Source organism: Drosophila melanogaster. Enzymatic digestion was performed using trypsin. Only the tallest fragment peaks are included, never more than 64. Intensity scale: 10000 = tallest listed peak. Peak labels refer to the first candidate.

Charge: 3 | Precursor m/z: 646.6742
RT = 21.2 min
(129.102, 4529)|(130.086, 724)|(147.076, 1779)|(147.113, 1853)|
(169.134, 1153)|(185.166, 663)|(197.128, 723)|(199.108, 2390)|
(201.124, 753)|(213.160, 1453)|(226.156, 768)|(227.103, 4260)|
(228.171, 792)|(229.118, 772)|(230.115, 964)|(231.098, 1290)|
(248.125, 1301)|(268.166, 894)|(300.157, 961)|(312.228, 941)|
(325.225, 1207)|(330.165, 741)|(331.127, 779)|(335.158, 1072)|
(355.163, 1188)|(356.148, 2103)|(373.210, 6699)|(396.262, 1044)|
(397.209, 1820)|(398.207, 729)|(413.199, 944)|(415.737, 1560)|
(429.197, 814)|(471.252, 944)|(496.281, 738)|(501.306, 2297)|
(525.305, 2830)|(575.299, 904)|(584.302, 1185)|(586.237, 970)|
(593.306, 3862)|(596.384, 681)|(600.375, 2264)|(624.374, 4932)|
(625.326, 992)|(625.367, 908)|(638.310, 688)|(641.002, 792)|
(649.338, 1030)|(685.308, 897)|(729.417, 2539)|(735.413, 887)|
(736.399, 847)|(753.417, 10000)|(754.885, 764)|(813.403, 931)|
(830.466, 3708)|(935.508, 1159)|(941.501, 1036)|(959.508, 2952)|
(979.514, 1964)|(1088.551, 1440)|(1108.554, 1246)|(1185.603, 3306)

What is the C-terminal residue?
K, lysine.

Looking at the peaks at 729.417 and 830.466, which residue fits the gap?
Spacing 101.049 -> threonine (T), residue mass 101.048.

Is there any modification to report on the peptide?
No modification to report.

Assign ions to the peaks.
y1 +K at 147.113; y3 +PE at 373.210; y4 +K at 501.306; y5 +V at 600.375; y6 +E at 729.417; y7 +T at 830.466; y7(2+) at 415.737; y8 +E at 959.508; y9 +E at 1088.551; y10 +P at 1185.603; y10(2+) at 593.306; b2 +KP at 226.156; b3 +V at 325.225; b4 +A at 396.262; b5 +E at 525.305; b6 +V at 624.374; b7 +E at 753.417; b9 +PE at 979.514; b10 +E at 1108.554; y1-H2O at 129.102; y1-NH3 at 130.086; y8-H2O at 941.501; y8-H2O(2+) at 471.252; y10-H2O(2+) at 584.302; b7-H2O at 735.413; precursor-NH3(3+) at 641.002; internal PV-CO at 169.134; internal PV at 197.128; internal EP-CO at 199.108; internal EV-CO at 201.124; internal EP at 227.103; internal VK at 228.171; internal EV at 229.118; internal ET at 231.098; internal PVA at 268.166; internal VAE at 300.157; internal TEV at 330.165; internal EPE at 356.148; internal PVAE at 397.209; internal AEVE at 429.197; internal PVAEV at 496.281; internal PEETE at 586.237; internal PVAEVE at 625.326; internal PEETEV at 685.308

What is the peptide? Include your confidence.
KPVAEVEPEETEVKPEK (prob. 99%)

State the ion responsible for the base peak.
The ion b7 accounts for m/z 753.417: the first 7 residues (KPVAEVE), charge 1+.

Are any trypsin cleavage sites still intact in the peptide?
None.